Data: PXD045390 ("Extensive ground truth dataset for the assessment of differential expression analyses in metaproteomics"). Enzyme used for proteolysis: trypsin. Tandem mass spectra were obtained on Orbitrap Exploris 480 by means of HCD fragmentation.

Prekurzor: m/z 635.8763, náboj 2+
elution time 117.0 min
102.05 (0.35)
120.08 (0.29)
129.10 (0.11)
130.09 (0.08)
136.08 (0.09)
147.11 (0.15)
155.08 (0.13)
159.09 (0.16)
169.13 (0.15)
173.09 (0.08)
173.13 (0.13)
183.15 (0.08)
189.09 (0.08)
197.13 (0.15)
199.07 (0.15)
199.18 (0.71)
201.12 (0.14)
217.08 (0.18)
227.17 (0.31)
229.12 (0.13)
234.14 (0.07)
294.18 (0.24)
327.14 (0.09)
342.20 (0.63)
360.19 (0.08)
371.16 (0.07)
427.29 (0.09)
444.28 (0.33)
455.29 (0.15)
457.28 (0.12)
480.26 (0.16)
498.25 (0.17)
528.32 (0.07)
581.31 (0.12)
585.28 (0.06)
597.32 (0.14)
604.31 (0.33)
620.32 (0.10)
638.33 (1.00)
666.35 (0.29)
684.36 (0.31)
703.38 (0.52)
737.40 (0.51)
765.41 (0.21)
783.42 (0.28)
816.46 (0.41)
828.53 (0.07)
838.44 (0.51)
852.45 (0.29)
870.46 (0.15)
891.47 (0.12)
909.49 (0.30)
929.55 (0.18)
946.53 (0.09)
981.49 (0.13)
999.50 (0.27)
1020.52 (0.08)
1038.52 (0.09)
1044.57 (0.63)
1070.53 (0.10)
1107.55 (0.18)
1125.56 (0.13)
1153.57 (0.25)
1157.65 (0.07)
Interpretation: LLDLLVC(+57.02)PLSK - 99%
Explained intensity: 34%; Cleavages seen: 9 of 10; Measured neutral mass: 1269.738 Da; Order taken from the database: P8-L9
Peak identities: 147.11 y1; 234.14 y2; 444.28 y4; 604.31 y5; 703.38 y6; 816.46 y7; 929.55 y8; 1044.57 y9; 1157.65 y10; 227.17 b2; 342.20 b3; 455.29 b4; 129.10 y1-H2O; 130.09 y1-NH3; 199.18 a2; 427.29 a4
Looks chimeric with: VPTLGESVSEATVGTWFK, charge 3, m/z 636.66; its peaks: 197.13 b2; 294.18 y2; 480.26 y3; 581.31 y4; 597.32 b6; 638.33 y5; 684.36 b7; 737.40 y6; 783.42 b8; 838.44 y7; 870.46 b9; 909.49 y8; 999.50 b10; 1038.52 y9; 1070.53 b11; 1125.56 y10